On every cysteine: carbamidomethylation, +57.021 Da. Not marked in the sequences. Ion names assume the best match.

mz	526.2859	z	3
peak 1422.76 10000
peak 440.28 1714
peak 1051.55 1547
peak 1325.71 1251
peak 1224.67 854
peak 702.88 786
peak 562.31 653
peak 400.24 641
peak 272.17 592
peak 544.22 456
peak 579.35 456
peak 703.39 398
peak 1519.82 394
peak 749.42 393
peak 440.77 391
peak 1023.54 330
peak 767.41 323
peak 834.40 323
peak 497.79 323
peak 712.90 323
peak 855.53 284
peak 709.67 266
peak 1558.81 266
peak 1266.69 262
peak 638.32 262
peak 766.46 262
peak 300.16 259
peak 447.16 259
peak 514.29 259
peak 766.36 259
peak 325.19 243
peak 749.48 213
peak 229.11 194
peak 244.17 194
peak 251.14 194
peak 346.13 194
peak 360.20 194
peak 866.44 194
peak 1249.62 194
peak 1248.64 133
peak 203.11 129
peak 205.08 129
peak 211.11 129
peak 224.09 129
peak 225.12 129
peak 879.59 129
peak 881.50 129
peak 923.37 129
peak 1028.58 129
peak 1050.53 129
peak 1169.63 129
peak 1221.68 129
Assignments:
400.24,y4+
766.46,y7+ +PIR
440.28,y8++ +L
497.79,y9++ +D
562.31,y10++ +E
1224.67,y11+ +T
1325.71,y12+ +T
1422.76,y13+ +P
1519.82,y14+ +P
702.88,y13-H2O++
703.39,y13-NH3++
544.22,internal PTTED
Possible peptides:
  GPPTTEDLPIRPAGR: confident, 99%
Modifications: none
Precursor error: -0.7 ppm
Share of listed intensity explained: 63%
Cleavages seen: 9 of 14
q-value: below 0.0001
Residues whose order the peaks leave open: P9-R11, P12-R15

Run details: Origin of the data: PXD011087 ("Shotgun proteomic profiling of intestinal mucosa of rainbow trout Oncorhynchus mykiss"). Sample: Oncorhynchus mykiss. Peptides were produced with trypsin as the protease. Mass spectrometer: TripleTOF 5600.